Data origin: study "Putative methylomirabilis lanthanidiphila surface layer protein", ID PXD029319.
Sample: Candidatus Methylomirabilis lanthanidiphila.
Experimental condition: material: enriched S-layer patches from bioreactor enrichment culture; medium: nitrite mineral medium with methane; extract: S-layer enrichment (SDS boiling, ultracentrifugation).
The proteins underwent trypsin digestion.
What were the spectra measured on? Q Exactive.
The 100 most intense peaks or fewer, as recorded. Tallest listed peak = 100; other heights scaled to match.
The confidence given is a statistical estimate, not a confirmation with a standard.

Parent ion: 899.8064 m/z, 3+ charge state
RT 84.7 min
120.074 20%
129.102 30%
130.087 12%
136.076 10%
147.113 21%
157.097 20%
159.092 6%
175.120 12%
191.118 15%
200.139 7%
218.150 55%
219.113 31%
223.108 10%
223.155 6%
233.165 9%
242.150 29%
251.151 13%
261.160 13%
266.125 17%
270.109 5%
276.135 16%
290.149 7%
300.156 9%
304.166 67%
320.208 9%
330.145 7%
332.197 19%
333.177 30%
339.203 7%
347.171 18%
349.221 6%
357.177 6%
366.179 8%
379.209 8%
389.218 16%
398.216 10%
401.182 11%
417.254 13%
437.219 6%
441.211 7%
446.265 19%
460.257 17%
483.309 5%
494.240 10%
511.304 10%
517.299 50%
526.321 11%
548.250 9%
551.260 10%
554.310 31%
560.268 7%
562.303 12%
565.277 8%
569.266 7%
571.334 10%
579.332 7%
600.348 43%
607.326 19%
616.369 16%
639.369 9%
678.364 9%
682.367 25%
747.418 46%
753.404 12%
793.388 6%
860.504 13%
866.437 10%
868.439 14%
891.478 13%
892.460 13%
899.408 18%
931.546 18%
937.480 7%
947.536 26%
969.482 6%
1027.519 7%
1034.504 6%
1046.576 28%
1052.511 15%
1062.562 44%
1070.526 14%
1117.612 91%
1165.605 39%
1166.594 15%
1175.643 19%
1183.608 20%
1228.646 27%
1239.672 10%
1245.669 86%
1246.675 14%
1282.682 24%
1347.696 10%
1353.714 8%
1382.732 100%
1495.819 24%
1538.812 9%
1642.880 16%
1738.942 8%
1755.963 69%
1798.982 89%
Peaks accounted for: y1 at 175.120 | b4-H2O at 357.177 | b6 at 560.268 | y6 at 600.348 | y7 at 747.418 | y8 at 860.504 | y9 at 947.536 | y10 at 1062.562 | y11 at 1175.643
What it could be:
- ATTTANPGDPLQANVAIDSLFPAASVR - 90%
Modifications: none
Formula: C117H189N33O40
Mass error: +7.6 ppm
Explained intensity: 11%
Cleavages seen: 8 of 26
Protein: IPTL-CTERM protein sorting domain-containing protein (MELA_00855, A0A564ZIL9)
Organism: Candidatus Methylomirabilis
Termini: one end was not made by the enzyme